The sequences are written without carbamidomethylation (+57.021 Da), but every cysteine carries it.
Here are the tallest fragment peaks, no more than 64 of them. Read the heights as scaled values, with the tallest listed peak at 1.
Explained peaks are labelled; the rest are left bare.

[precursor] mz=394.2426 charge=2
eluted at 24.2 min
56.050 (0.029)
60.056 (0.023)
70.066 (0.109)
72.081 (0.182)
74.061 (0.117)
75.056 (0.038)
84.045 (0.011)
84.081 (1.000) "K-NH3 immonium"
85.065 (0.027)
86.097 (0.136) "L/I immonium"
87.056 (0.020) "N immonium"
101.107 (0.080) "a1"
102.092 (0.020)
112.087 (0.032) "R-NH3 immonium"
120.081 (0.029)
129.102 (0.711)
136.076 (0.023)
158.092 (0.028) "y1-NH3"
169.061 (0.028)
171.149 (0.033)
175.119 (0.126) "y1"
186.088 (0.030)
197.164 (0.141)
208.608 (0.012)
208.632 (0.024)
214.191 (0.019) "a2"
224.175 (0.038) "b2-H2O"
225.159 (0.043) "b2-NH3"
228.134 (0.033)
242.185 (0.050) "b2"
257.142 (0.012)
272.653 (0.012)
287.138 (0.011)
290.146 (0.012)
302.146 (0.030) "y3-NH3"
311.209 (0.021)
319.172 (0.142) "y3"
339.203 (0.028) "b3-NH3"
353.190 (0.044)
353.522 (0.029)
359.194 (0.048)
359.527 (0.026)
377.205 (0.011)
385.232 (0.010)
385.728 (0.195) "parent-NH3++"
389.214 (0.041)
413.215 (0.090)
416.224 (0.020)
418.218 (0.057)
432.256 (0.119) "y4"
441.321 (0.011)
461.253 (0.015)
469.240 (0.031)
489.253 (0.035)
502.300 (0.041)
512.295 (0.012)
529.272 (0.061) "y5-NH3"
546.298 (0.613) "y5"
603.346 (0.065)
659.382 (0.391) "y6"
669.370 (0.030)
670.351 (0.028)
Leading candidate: KLNLGSR (very high)
Mods: none
Monoisotopic mass: 786.4712 Da
Cleavages seen: 5 of 6
Order not shown by the fragments: G5-S6

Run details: organism=Amycolatopsis mediterranei S699. Recorded for this sample: material: cells. The digesting enzyme was trypsin. The spectra were recorded on Q Exactive.